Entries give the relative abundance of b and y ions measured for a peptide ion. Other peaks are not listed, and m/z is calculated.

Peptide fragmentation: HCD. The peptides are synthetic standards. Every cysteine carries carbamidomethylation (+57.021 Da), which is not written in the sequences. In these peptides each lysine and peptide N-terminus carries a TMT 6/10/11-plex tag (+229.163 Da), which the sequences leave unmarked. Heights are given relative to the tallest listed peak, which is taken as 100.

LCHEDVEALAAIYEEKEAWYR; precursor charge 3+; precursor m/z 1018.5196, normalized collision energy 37
175.119; 32.0% <y(1)+>
320.676; 10.0% <b(3)++>
338.182; 6.0% <y(2)+>
343.254; 47.0% <b(1)+>
385.197; 13.0% <b(4)++>
442.710; 100.0% <b(5)++>
492.245; 22.0% <b(6)++>
503.285; 23.0% <b(2)+>
524.262; 4.0% <y(3)+>
541.303; 7.0% <y(6)++>
556.766; 57.0% <b(7)++>
592.284; 61.0% <b(8)++>
595.299; 18.0% <y(4)+>
605.825; 5.0% <y(7)++>
640.344; 13.0% <b(3)+>
648.826; 8.0% <b(9)++>
670.346; 3.0% <y(8)++>
684.345; 5.0% <b(10)++>
724.341; 3.0% <y(5)+>
751.878; 4.0% <y(9)++>
769.386; 11.0% <b(4)+>
808.420; 3.0% <y(10)++>
843.938; 3.0% <y(11)++>
884.413; 36.0% <b(5)+>
983.482; 9.0% <b(6)+>
1081.599; 13.0% <y(6)+>
1085.573; 4.0% <y(16)++>
1112.524; 13.0% <b(7)+>
1165.609; 7.0% <b(16)++>
1183.562; 13.0% <b(8)+>
1210.642; 8.0% <y(7)+>
1296.646; 6.0% <b(9)+>
1339.684; 8.0% <y(8)+>
1502.748; 15.0% <y(9)+>
1615.832; 7.0% <y(10)+>
1686.869; 9.0% <y(11)+>
1757.906; 6.0% <y(12)+>

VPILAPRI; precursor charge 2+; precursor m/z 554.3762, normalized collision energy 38
329.239; 100.0% <b(1)+>
385.256; 7.0% <y(3)+>
390.261; 2.0% <y(7)++>
426.291; 2.0% <b(2)+>
456.293; 6.0% <y(4)+>
488.829; 9.0% <b(7)++>
539.375; 13.0% <b(3)+>
569.377; 8.0% <y(5)+>
652.460; 15.0% <b(4)+>
682.461; 2.0% <y(6)+>
723.497; 17.0% <b(5)+>
779.514; 99.0% <y(7)+>

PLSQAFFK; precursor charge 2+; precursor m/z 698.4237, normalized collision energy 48
327.223; 18.0% <b(1)+>
376.276; 100.0% <y(1)+>
440.307; 87.0% <b(2)+>
523.344; 62.0% <y(2)+>
527.339; 67.0% <b(3)+>
655.398; 69.0% <b(4)+>
670.413; 31.0% <y(3)+>
726.435; 44.0% <b(5)+>
741.450; 22.0% <y(4)+>
869.508; 6.0% <y(5)+>
873.503; 13.0% <b(6)+>
956.540; 7.0% <y(6)+>
1020.572; 2.0% <b(7)+>

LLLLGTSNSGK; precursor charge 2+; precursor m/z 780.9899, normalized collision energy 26
343.254; 45.0% <b(1)+>
376.276; 6.0% <y(1)+>
433.297; 12.0% <y(2)+>
456.338; 49.0% <b(2)+>
496.782; 2.0% <y(8)++>
520.329; 12.0% <y(3)+>
553.324; 1.0% <y(9)++>
569.422; 78.0% <b(3)+>
609.866; 3.0% <y(10)++>
634.372; 12.0% <y(4)+>
682.506; 77.0% <b(4)+>
721.404; 24.0% <y(5)+>
739.528; 20.0% <b(5)+>
822.452; 23.0% <y(6)+>
840.576; 16.0% <b(6)+>
879.473; 100.0% <y(7)+>
927.608; 7.0% <b(7)+>
992.557; 57.0% <y(8)+>
1041.651; 5.0% <b(8)+>
1105.641; 33.0% <y(9)+>
1128.683; 6.0% <b(9)+>
1185.704; 3.0% <b(10)+>
1218.725; 32.0% <y(10)+>

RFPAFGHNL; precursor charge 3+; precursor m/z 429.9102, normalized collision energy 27
132.102; 4.0% <y(1)+>
193.639; 3.0% <b(1)++>
246.145; 11.0% <y(2)+>
267.173; 2.0% <b(2)++>
351.218; 2.0% <b(4)++>
383.204; 1.0% <y(3)+>
424.753; 4.0% <b(5)++>
453.263; 44.0% <b(6)++>
521.793; 100.0% <b(7)++>
578.814; 16.0% <b(8)++>
587.294; 2.0% <y(5)+>
905.519; 7.0% <b(6)+>

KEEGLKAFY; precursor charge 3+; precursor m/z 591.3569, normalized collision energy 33
182.081; 11.1% <y(1)+>
294.218; 22.2% <b(1)++>
329.150; 13.9% <y(2)+>
358.739; 72.2% <b(2)++>
423.260; 100.0% <b(3)++>
451.771; 27.8% <b(4)++>
508.313; 27.8% <b(5)++>
587.428; 8.3% <b(1)+>
686.942; 19.4% <b(6)++>
716.471; 2.8% <b(2)+>
722.461; 11.1% <b(7)++>
757.445; 19.4% <y(4)+>
870.529; 5.6% <y(5)+>
902.535; 5.6% <b(4)+>
927.550; 33.3% <y(6)+>
1056.593; 16.7% <y(7)+>
1185.635; 8.3% <y(8)+>

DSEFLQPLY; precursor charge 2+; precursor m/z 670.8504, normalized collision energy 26
182.081; 1.0% <y(1)+>
295.165; 4.0% <y(2)+>
392.218; 35.0% <y(3)+>
520.277; 1.0% <y(4)+>
561.272; 5.0% <b(3)+>
708.340; 22.0% <b(4)+>
821.424; 22.0% <b(5)+>
949.483; 100.0% <b(6)+>

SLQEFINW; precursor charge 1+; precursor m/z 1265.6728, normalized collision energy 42
317.202; 100.0% <b(1)+>
430.286; 62.0% <b(2)+>
558.345; 82.0% <b(3)+>
687.387; 64.0% <b(4)+>
834.456; 12.0% <b(5)+>

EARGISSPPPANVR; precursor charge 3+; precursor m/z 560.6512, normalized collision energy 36
175.119; 61.0% <y(1)+>
274.187; 6.0% <y(2)+>
278.664; 7.0% <y(5)++>
293.679; 25.0% <b(3)++>
322.190; 12.0% <b(4)++>
327.190; 37.0% <y(6)++>
359.213; 15.0% <b(1)+>
375.716; 48.0% <y(7)++>
378.732; 4.0% <b(5)++>
388.230; 3.0% <y(3)+>
419.233; 2.0% <y(8)++>
422.248; 20.0% <b(6)++>
430.250; 5.0% <b(2)+>
459.267; 4.0% <y(4)+>
465.764; 97.0% <b(7)++>
514.290; 22.0% <b(8)++>
556.320; 54.0% <y(5)+>
562.817; 32.0% <b(9)++>
586.351; 1.0% <b(3)+>
611.343; 10.0% <b(10)++>
625.852; 2.0% <y(12)++>
643.372; 1.0% <b(4)+>
646.862; 49.0% <b(11)++>
653.373; 88.0% <y(6)+>
661.370; 39.0% <y(13)++>
703.883; 79.0% <b(12)++>
750.426; 100.0% <y(7)+>
753.417; 18.0% <b(13)++>
756.457; 2.0% <b(5)+>
837.458; 21.0% <y(8)+>
843.489; 4.0% <b(6)+>
924.490; 20.0% <y(9)+>
930.521; 14.0% <b(7)+>
1037.574; 5.0% <y(10)+>
1094.595; 14.0% <y(11)+>
1406.759; 2.0% <b(12)+>